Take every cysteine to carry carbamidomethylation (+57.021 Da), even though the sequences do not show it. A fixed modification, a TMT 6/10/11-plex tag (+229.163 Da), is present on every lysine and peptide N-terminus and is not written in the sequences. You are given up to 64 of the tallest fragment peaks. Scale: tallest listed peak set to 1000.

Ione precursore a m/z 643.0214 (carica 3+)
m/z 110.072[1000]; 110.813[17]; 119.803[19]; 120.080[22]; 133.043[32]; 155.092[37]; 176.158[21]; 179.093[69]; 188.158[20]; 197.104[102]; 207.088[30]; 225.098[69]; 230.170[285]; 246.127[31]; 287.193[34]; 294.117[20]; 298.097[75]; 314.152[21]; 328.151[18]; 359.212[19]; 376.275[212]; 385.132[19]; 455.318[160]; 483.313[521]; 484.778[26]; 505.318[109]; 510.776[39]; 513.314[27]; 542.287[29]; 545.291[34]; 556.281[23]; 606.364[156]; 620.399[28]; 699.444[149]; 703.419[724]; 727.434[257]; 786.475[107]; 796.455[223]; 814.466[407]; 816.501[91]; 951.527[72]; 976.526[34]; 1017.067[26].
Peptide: GPVPFSHCLPTEK (confidence 0.99)
Error: -0.8 ppm; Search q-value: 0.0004; Protein: Serine/threonine-protein kinase haspin (HASPIN, Q8TF76); Protein positions: 471-483; Taxon: Homo sapiens; Precursor neutral mass: 1926.042 Da; Order not shown by the fragments: P2-V3, P4-F5
Assignments:
| m/z | ion |
|---|---|
| 110.072 | immonium H |
| 703.419 | y4 |
| 483.313 | b3 |
| 814.466 | b6 |
| 230.170 | tag ion |
| 727.434 | b5 |
| 796.455 | b6-H2O |
| 376.275 | y1 |
| 455.318 | a3 |
| 606.364 | y3 |
| 505.318 | y2 |
| 786.475 | a6 |
| 197.104 | internal SH-CO |
| 816.501 | y5 |
| 298.097 | internal HC |
| 951.527 | b7 |
| 225.098 | internal SH |
| 287.193 | b1 |
| 976.526 | y6 |
| 133.043 | immonium C(cam) |
| 207.088 | internal SH-H2O |
| 556.281 | b8++ |
| 120.080 | immonium F |
| 385.132 | internal SHC |
| 328.151 | internal PTE |

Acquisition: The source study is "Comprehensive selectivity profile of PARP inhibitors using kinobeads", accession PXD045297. The sample analysed here came from Homo sapiens. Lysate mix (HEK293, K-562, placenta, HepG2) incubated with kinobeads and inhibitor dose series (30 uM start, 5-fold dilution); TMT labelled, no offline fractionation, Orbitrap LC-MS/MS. The sample: material: lysate mix of HEK293, K-562, HepG2 cells and placenta; method: kinobeads pull-down, TMT labelled. Peptides were generated by digestion with trypsin.